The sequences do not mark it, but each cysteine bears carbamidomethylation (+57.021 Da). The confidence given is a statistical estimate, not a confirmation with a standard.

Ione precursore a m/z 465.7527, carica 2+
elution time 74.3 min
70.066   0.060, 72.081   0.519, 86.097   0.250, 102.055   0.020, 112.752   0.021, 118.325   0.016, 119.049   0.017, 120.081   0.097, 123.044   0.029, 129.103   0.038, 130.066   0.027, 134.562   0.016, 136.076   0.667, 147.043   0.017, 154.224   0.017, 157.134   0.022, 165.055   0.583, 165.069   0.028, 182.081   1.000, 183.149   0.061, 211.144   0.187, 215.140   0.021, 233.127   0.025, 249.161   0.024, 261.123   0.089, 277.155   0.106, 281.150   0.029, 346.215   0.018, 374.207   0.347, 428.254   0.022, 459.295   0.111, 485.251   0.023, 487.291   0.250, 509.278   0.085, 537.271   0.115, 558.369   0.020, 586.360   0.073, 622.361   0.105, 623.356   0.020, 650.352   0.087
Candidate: YPLYLVY (95%)
Modifications: none; Elemental formula: C49H67N7O11; Calculated mass: 929.4899 Da; Precursor error: +1.1 ppm; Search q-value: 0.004; Organism: Psylliodes chrysocephalus
Fragment ions:
  182.081 y1
  281.150 y2
  261.123 b2
  374.207 b3
  537.271 b4
  650.352 b5
  233.127 a2
  346.215 a3
  509.278 a4
  622.361 a5
  183.149 internal-PL-CO
  211.144 internal-PL
  249.161 internal-LY-CO
  277.155 internal-LY
  487.291 internal-PLYL
  586.360 internal-PLYLV
  70.066 P immonium
  72.081 V immonium
  86.097 L/I immonium
  136.076 Y immonium

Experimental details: The biological source of the sample is Psylliodes chrysocephalus. Sample details: material: whole body, adult females (pool of 4). Protease used: trypsin. The instrument was Q Exactive, and the fragmentation method was HCD.